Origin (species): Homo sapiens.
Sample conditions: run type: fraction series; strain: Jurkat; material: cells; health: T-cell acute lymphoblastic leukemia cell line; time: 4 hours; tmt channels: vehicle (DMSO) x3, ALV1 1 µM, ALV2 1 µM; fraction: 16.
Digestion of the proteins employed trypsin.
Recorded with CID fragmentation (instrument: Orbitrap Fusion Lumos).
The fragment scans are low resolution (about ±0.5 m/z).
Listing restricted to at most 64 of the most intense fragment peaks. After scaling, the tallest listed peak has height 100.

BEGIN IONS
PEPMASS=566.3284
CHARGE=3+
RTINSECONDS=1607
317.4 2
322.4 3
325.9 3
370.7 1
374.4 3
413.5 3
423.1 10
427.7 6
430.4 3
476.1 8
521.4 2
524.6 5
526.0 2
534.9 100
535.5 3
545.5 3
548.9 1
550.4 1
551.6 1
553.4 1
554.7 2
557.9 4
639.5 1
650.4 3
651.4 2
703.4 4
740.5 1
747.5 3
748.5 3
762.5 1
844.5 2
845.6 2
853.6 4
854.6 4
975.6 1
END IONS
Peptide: [TMT6plex]-RQEPLPPPPPPSR
Estimated probability: 0.99
PTMs: a TMT 6/10/11-plex tag on the N-terminus
Protein: Actin nucleation-promoting factor WAS (WAS, P42768)
Observed mass: 1695.963 Da
Order not fixed by the main ion series: R1-E3, P4-L5, P8-R13
Peak labels:
* 322.4 = b3 2+
* 325.9 = y6 2+
* 374.4 = y7 2+
* 423.1 = y8 2+
* 476.1 = b6 2+
* 524.6 = b7 2+
* 650.4 = y6
* 747.5 = y7
* 844.5 = y8
* 853.6 = b5